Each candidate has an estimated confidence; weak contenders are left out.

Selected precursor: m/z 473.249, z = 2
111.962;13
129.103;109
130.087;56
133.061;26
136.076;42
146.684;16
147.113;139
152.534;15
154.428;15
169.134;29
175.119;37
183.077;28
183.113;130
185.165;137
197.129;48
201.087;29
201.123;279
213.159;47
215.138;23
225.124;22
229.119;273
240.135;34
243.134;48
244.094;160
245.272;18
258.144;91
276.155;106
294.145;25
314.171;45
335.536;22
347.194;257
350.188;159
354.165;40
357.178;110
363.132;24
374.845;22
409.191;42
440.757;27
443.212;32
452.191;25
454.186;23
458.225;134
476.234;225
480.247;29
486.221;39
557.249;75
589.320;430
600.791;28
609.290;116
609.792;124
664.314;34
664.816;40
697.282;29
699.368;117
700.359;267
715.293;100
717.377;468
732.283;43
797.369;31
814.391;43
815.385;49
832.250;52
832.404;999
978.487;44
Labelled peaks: y1-H2O 129.10, y1-NH3 130.09, y1 147.11, internal EA-H2O 183.08, internal EA 201.09, a2 201.12, internal LE-CO 215.14, internal LE-H2O 225.12, b2 229.12, internal LE 243.13, internal DQ 244.09, y2-H2O 258.14, y2 276.16, internal LEA 314.17, y3 347.19, y6-H2O^2 350.19, b3 357.18, internal LEAE 443.21, y4-H2O 458.23, y4 476.23, internal DQLE 486.22, y5 589.32, y6-H2O 699.37, y6-NH3 700.36, y6 717.38, y7-H2O 814.39, y7-NH3 815.39, y7 832.40
Candidates, best first:
* IDQLEAEK (prob. 98%)

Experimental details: Sampled organism(s): Homo sapiens. The peptide ions were fragmented by HCD.